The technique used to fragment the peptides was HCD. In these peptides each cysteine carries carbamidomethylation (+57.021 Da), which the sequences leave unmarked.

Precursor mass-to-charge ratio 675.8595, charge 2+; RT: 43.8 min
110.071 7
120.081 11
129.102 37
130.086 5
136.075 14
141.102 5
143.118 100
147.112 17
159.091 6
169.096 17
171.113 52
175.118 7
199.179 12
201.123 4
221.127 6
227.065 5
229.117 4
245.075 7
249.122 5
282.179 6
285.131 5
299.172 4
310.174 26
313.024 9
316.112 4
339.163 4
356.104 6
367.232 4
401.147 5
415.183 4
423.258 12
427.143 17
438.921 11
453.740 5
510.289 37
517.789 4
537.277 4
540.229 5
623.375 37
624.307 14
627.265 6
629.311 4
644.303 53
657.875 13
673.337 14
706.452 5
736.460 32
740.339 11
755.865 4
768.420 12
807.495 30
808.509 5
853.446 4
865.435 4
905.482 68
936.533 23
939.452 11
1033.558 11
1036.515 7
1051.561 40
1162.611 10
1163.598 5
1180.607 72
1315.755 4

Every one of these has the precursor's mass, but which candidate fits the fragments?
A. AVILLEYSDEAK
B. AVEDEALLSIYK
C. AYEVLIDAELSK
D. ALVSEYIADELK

Answer: B (AVEDEALLSIYK). b and y ions matched to peaks: 3 for A, 12 for B, 1 for C and 1 for D.

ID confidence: 99%
Assigned peaks:
147.112,y1+
310.174,y2+
423.258,y3+
510.289,y4+
623.375,y5+
736.460,y6+
807.495,y7+
936.533,y8+
1051.561,y9+
1180.607,y10+
171.113,b2+
415.183,b4+
129.102,y1-H2O+
130.086,y1-NH3+
1033.558,y9-H2O+
143.118,a2+
201.123,int(LS)
227.065,int(ED-H2O)
229.117,int(VE)
245.075,int(ED)
316.112,int(DEA)
136.075,imm Y